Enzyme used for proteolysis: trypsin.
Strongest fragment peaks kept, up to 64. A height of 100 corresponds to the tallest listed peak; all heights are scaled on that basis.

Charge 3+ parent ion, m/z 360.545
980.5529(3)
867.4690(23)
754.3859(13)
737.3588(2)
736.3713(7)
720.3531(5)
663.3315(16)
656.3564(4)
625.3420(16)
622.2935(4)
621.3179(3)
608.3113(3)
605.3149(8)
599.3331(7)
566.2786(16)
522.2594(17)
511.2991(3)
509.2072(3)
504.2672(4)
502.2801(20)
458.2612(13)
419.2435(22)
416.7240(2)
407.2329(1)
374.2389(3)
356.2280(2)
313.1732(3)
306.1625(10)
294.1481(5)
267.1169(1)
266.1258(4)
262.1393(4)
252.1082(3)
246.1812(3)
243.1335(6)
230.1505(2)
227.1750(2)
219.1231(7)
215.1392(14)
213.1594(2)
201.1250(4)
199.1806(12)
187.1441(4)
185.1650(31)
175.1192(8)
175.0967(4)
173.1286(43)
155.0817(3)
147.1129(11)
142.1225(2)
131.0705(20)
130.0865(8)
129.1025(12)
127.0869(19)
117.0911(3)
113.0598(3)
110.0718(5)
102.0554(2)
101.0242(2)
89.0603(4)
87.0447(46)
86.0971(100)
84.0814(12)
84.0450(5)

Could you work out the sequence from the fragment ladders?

Precursor m/z 360.545 at 3+ works out to 1078.613 Da neutral mass.

y series, read from the C-terminus, beginning at water plus a proton (19.018):
y1 147.1129: +128.0951 = K
y2 246.1812: +99.0683 = V
y3 374.2389: +128.0577 = Q
y4 511.2991: +137.0602 = H
y5 625.3420: +114.0429 = N
y6 754.3859: +129.0439 = E
y7 867.4690: +113.0831 = L/I
y8 980.5529: +113.0839 = L/I
Delta mass, final y ion to intact peptide (MH+): 99.07 = V

Match = VILENHQVK, mass (calc.) = 1078.613 Da. Caveat: nothing in these steps tells L from I.

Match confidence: 0.85
Could also be: IVLENHQVK (0.10)
What each peak is (top candidate): 147.1129 = y(1) +K; 246.1812 = y(2) +V; 374.2389 = y(3) +Q; 511.2991 = y(4) +H; 625.3420 = y(5) +N; 313.1732 = y(5)++; 754.3859 = y(6) +E; 867.4690 = y(7) +L; 980.5529 = y(8) +I; 213.1594 = b(2) +VI; 129.1025 = y(1)-H2O; 130.0865 = y(1)-NH3; 356.2280 = y(3)-H2O; 608.3113 = y(5)-NH3; 736.3713 = y(6)-H2O; 737.3588 = y(6)-NH3; 458.2612 = b(8)-H2O++; 185.1650 = a(2); 509.2072 = int ENHQ; 84.0450 = immonium E-H2O; 84.0814 = immonium K-NH3; 86.0971 = immonium L/I; 102.0554 = immonium E; 110.0718 = immonium H